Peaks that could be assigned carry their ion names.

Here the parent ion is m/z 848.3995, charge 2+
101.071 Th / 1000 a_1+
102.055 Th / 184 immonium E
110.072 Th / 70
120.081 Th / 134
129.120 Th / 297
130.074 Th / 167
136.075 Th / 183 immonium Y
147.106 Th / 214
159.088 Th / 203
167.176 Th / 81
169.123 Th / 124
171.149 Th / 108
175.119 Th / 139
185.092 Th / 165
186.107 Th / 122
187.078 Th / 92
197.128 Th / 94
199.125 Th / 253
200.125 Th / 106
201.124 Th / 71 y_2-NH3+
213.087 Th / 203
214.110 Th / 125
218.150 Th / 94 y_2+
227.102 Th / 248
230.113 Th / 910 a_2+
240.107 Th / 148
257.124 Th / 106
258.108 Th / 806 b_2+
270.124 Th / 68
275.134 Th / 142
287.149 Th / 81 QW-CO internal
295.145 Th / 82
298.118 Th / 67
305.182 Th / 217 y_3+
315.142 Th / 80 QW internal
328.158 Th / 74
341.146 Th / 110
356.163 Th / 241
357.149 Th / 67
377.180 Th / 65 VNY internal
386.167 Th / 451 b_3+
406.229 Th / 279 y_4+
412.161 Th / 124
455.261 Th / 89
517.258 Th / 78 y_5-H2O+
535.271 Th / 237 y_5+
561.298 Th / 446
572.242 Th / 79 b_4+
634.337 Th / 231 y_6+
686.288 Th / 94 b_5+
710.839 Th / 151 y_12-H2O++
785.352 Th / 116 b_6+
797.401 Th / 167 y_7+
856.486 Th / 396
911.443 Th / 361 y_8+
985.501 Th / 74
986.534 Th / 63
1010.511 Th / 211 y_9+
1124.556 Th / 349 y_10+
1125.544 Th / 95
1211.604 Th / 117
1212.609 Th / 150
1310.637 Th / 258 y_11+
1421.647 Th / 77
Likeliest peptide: [+57.0215]-AEQWNVNYVETSAK - likely, 70%; else another sequence or form - long shot, 30%
Precursor neutral mass: 1694.784 Da

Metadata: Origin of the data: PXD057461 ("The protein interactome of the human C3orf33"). Sample from Homo sapiens. Proteolytic enzyme: trypsin. MS used: Q Exactive.